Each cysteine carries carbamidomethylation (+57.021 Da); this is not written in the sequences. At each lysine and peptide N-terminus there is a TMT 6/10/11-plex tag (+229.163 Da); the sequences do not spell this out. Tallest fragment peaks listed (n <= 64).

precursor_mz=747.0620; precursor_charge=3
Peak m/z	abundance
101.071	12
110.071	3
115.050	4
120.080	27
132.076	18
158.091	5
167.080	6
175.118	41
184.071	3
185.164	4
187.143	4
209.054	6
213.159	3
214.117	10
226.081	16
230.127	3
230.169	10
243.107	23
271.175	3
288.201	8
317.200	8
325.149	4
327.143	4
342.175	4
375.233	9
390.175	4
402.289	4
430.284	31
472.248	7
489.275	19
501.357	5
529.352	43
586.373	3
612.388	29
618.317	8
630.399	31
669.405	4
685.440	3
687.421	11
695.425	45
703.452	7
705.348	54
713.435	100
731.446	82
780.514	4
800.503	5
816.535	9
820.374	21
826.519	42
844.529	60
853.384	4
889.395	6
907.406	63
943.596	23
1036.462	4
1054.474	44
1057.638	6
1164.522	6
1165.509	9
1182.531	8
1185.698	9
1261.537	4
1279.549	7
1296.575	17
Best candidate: SLVTTLVNQFSDSENSIR
ID confidence: 0.99
Modified residues: only the fixed ones; Molecular formula: C93[13C]4H160N25[15N]O34; Precursor error: -2.4 ppm; Matched intensity: 86%; Backbone bonds with an ion: 17 of 17; Source protein: Uncharacterized protein (NEMVEDRAFT_v1g207973, A7S7G4); Organism: Nematostella vectensis
Interpreted peaks: 101.071 imm(Q); 120.080 imm(F); 158.091 y(1)-NH3; 175.118 y(1); 185.164 internal LV-CO; 213.159 internal LV; 214.117 internal VN; 230.169 cleaved tag; 243.107 internal NQ; 271.175 y(2)-NH3; 288.201 y(2); 317.200 b(1); 342.175 internal VNQ; 375.233 y(3); 390.175 internal NQF; 402.289 a(2); 430.284 b(2); 472.248 y(4)-NH3; 489.275 y(4); 501.357 a(3); 529.352 b(3); 612.388 b(4)-H2O; 618.317 y(5); 630.399 b(4); 703.452 a(5); 705.348 y(6); 713.435 b(5)-H2O; 731.446 b(5); 816.535 a(6); 820.374 y(7); 826.519 b(6)-H2O; 844.529 b(6); 889.395 y(8)-H2O; 907.406 y(8); 943.596 b(7); 1036.462 y(9)-H2O; 1054.474 y(9); 1057.638 b(8); 1164.522 y(10)-H2O; 1165.509 y(10)-NH3; 1182.531 y(10); 1185.698 b(9); 1279.549 y(11)-NH3; 1296.575 y(11)

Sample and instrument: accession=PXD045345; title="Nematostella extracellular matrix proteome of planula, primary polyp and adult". The analysed material came from Nematostella vectensis. Proteins were subjected to digestion with trypsin. Recorded on Q Exactive.